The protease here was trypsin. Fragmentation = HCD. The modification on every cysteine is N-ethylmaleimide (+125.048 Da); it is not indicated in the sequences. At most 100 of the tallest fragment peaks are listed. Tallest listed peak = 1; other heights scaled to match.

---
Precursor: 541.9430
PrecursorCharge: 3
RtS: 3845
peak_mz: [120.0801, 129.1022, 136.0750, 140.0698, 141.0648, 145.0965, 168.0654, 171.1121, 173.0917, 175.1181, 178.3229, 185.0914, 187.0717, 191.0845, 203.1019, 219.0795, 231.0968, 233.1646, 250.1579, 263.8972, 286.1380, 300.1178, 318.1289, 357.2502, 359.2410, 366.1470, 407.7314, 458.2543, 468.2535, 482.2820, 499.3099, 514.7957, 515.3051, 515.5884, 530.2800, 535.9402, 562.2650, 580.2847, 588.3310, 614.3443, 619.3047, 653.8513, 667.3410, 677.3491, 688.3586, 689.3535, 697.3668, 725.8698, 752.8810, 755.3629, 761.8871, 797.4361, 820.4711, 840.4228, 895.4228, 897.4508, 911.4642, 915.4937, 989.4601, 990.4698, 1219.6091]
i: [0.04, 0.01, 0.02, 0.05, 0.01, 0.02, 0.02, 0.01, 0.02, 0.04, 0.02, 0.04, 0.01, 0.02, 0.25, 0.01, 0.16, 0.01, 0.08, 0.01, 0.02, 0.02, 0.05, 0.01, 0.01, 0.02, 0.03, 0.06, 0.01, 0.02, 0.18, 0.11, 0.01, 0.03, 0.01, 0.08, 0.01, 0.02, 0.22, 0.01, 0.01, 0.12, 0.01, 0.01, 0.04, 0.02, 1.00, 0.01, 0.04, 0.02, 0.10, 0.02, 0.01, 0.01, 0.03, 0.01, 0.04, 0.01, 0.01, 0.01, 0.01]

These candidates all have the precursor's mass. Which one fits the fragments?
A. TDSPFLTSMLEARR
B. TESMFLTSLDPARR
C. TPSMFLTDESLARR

Choice B, TESMFLTSLDPARR.

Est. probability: 99%
Identified fragments: {"175.1181": "y1", "499.3099": "y4", "250.1579": "y4(2+)", "614.3443": "y5", "407.7314": "y7(2+)", "915.4937": "y8", "458.2543": "y8(2+)", "514.7957": "y9(2+)", "588.3310": "y10(2+)", "653.8513": "y11(2+)", "697.3668": "y12(2+)", "761.8871": "y13(2+)", "231.0968": "b2", "318.1289": "b3", "482.2820": "y4-17", "797.4361": "y7-17", "688.3586": "y12-18(2+)", "752.8810": "y13-18(2+)", "300.1178": "b3-18", "203.1019": "a2", "535.9402": "prec-18(3+)", "191.0845": "int(SM-28)", "219.0795": "int(SM)", "366.1470": "int(SMF)", "120.0801": "Imm-F"}